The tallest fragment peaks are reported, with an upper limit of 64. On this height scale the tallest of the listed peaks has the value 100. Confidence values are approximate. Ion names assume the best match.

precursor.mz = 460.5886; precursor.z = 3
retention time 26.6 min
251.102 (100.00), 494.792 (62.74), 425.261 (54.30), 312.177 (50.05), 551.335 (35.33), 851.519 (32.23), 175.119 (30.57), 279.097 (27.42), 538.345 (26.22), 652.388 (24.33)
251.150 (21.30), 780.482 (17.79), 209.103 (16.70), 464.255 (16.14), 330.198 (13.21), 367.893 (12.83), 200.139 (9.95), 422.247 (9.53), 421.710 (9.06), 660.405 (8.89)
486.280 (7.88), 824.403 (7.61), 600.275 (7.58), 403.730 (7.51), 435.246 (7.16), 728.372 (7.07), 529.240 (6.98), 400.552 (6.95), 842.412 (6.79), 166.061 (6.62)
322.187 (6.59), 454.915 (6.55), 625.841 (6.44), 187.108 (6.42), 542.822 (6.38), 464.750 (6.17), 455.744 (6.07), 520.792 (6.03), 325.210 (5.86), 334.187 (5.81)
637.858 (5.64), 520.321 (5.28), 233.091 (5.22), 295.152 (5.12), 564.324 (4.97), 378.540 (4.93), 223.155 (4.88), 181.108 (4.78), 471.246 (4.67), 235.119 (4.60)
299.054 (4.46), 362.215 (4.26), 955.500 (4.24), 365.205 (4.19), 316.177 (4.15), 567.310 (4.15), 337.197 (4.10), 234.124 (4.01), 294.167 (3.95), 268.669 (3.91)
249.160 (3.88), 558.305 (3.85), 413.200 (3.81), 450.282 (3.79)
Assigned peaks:
y1 +R: 175.12
y2 +H: 312.18
y3 +I: 425.26
y4 +I: 538.35
y5 +N: 652.39
y6 +K: 780.48
y7 +A: 851.52
y8²⁺ +H: 494.79
y8³⁺: 330.20
y9²⁺ +L: 551.34
y9³⁺: 367.89
y10³⁺ +Y: 422.25
b2 +DY: 279.10
b4 +LH: 529.24
b5 +A: 600.28
b6 +K: 728.37
b7 +N: 842.41
b7²⁺: 421.71
b8 +I: 955.50
y2-H2O: 294.17
y2-NH3: 295.15
y8-NH3²⁺: 486.28
y9-NH3²⁺: 542.82
b7-H2O: 824.40
b7-NH3²⁺: 413.20
a2: 251.10
prec-NH3³⁺: 454.92
internal HA-CO: 181.11
internal AK: 200.14
internal HA: 209.10
internal LH-CO: 223.16
internal LH: 251.15
internal LHA: 322.19
internal HAK: 337.20
internal LHAK: 450.28
Best match: DYLHAKNIIHR
Certainty: 99%
Close rivals: none
Modifications: none
Molecular formula: C62H98N20O16
Calculated mass: 1378.7470 Da
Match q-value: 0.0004
Order taken from the database: none

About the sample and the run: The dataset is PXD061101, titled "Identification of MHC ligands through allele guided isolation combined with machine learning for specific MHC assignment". The sample analysed here came from Homo sapiens. Sample conditions: strain: LP-1; material: cell line MHC class I immunopeptides; extract: 20% acetonitrile C18 elution. Digestion enzyme: none used. MS/MS on Q Exactive, fragmentation by HCD.